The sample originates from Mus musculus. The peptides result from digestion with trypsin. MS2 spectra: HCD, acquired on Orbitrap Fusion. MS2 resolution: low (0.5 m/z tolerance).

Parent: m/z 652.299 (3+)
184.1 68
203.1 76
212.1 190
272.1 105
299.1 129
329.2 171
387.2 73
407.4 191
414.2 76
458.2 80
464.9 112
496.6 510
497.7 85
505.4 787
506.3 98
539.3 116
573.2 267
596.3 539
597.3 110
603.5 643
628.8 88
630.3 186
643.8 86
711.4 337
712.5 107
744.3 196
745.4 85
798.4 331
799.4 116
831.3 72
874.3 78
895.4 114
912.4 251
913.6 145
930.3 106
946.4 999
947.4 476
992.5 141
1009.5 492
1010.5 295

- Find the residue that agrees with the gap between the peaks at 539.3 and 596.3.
  Difference 57.0, in line with glycine (G) (residue mass 57.0).

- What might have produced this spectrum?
  RTEADGNSDPNSDGPLGPR, probability 0.99

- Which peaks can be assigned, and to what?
    272.1 y2
  329.2 y3
  387.2 b3
  458.2 b4
  505.4 y10++
  539.3 y5
  573.2 b5
  596.3 y6
  597.3 y6 isotope
  630.3 b6
  711.4 y7
  712.5 y7 isotope
  744.3 b7
  745.4 b7 isotope
  798.4 y8
  799.4 y8 isotope
  831.3 b8
  912.4 y9
  913.6 y9 isotope
  946.4 b9
  947.4 b9 isotope
  992.5 y10-NH3
  1009.5 y10
  1010.5 y10 isotope

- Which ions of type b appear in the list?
  b3, b4, b5, b6, b7, b8 and b9.